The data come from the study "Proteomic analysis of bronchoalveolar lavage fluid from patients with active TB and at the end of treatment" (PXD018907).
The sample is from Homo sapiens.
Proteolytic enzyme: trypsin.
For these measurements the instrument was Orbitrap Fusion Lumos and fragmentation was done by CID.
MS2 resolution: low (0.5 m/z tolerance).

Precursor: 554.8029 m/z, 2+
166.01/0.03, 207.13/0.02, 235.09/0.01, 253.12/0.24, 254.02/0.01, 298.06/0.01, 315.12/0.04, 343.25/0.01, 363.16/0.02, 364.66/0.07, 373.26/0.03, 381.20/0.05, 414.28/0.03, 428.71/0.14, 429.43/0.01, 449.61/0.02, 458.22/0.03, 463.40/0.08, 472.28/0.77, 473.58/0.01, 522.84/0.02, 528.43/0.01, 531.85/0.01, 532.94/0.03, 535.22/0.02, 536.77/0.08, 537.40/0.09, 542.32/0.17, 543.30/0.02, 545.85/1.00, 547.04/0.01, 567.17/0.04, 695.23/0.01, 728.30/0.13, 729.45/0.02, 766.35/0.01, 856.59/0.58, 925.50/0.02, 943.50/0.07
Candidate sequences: {"(tmt)-IAQWQSF": "firm, 99%"}
Calculated mass: 1107.5916 Da; Explained intensity: 61%; Cleavages seen: 5 of 6; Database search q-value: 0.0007; Taxon: Homo sapiens; Order not fixed by the main ion series: I1-A2
What each peak is: y1 166.01, y2 253.12, a1 315.12, y3-H2O 363.16, y3 381.20, b2 414.28, b3 542.32, b3 iso1 543.30, p-H2O++ 545.85, y4 567.17, b4 728.30, b4 iso1 729.45, b5 856.59, b6-H2O 925.50, b6 943.50